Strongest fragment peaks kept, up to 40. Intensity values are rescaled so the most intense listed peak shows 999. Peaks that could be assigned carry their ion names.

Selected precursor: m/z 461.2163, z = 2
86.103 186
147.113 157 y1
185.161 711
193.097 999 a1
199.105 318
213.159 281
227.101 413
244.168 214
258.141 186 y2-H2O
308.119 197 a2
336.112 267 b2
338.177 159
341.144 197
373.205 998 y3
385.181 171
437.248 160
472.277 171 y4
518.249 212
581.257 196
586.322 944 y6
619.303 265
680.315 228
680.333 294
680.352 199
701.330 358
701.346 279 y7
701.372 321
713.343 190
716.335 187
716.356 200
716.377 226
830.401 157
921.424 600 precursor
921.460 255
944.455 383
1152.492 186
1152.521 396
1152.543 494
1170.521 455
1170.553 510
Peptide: (cam)-YDGGVPEK [probable, 85%]; other [outside chance, 15%]
Modified residues: carbamidomethylation on the N-terminus
Calculated monoisotopic mass: 920.4240 Da
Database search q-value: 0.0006
Order taken from the database: P6-E7

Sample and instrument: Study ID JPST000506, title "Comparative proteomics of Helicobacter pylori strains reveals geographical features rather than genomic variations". Digestion: trypsin.